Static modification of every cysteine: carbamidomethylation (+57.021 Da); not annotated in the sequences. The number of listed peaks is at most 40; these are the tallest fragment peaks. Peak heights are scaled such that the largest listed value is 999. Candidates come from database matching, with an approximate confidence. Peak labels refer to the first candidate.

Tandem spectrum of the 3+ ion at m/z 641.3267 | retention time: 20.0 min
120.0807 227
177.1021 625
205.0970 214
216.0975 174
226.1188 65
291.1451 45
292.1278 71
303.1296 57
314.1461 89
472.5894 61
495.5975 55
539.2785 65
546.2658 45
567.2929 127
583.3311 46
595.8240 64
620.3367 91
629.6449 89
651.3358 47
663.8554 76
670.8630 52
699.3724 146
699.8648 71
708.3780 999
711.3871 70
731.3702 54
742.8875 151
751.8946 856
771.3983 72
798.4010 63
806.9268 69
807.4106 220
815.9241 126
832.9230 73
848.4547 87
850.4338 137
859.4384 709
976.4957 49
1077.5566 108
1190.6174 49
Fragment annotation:
m/z 120.0807: imm(F)
m/z 177.1021: a2
m/z 205.0970: b2
m/z 216.0975: internal SQ
m/z 226.1188: internal PQ
m/z 292.1278: b3
m/z 303.1296: internal SQS
m/z 314.1461: y3
m/z 539.2785: y9(2+)
m/z 583.3311: y5
m/z 595.8240: y10(2+)
m/z 651.3358: y11-NH3(2+)
m/z 699.3724: y12-H2O(2+)
m/z 699.8648: y12-NH3(2+)
m/z 708.3780: y12(2+)
m/z 711.3871: y6
m/z 742.8875: y13-H2O(2+)
m/z 751.8946: y13(2+)
m/z 806.9268: y14-H2O(2+)
m/z 807.4106: y14-NH3(2+)
m/z 815.9241: y14(2+)
m/z 848.4547: y7
m/z 850.4338: y15-H2O(2+)
m/z 859.4384: y15(2+)
m/z 976.4957: y8
m/z 1077.5566: y9
Proposed peptide: GFSQSPQLTQHQRIHTG
Conf.: 99%
Other contenders: n/a
Calculated mass: 1920.9555 Da; Bond coverage: 11 of 16; Measured neutral mass: 1920.958 Da; Residues whose order the peaks leave open: G1-F2, P6-Q7, R13-I14, H15-G17

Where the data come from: Recorded for this sample: run type: standard; material: synthetic tryptic peptide pool. Peptides were fragmented with HCD and the spectra were recorded on Orbitrap Fusion ETD. No biological sample was used; the peptides were synthesised.